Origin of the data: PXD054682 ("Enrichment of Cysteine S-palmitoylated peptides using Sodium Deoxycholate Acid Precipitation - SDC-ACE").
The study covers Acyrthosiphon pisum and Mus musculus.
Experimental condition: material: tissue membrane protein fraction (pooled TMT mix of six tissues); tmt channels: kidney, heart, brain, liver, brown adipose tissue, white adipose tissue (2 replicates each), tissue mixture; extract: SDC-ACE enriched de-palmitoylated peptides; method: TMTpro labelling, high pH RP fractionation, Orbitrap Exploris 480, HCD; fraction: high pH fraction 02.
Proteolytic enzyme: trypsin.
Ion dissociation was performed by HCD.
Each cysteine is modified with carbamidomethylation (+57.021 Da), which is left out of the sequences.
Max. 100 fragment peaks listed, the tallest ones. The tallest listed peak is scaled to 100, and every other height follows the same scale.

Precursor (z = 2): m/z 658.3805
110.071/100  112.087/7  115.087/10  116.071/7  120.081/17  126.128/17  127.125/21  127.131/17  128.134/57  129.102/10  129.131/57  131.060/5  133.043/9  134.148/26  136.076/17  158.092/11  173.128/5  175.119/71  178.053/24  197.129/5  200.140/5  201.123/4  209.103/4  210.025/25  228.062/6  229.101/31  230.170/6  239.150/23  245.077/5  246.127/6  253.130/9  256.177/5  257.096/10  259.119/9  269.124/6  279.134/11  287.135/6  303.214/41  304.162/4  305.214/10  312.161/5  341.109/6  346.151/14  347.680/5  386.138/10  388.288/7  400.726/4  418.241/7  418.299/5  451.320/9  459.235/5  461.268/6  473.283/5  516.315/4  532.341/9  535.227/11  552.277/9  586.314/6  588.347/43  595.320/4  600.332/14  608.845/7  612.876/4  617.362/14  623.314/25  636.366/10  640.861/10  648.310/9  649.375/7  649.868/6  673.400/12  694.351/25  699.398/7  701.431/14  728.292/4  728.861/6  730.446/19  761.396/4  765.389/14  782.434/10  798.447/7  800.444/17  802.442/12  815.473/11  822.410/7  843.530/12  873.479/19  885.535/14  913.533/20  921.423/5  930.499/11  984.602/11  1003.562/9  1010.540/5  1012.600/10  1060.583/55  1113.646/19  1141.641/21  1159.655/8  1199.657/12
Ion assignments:
m/z 112.087: immonium R-NH3
m/z 133.043: immonium C(cam)
m/z 158.092: y1-NH3
m/z 175.119: y1
m/z 239.150: b2-NH3
m/z 256.177: b2
m/z 287.135: y2-NH3
m/z 304.162: y2
m/z 400.726: b7 2+
m/z 516.315: y4
m/z 586.314: b5
m/z 600.332: y5-NH3
m/z 608.845: y10 2+
m/z 617.362: y5
m/z 649.375: prec-H2O 2+
m/z 649.868: prec-NH3 2+
m/z 699.398: b6
m/z 730.446: y6
m/z 782.434: b7-H2O
m/z 800.444: b7
m/z 843.530: y7
m/z 885.535: a8
m/z 913.533: b8
m/z 984.602: a9
m/z 1003.562: y8
m/z 1012.600: b9
m/z 1060.583: y9
m/z 1113.646: a10
m/z 1141.641: b10
m/z 1199.657: y10-NH3
Likeliest peptide: VRGCILTLVER, confident
Formula: C56H102N18O16S; Monoisotopic mass: 1314.7442 Da; Matched intensity: 31%; Bonds covered: 10 of 10; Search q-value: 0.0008; From protein: Eukaryotic translation initiation factor 3 subunit C (Eif3c, Q8R1B4); Location: 438-448; Order not shown by the fragments: none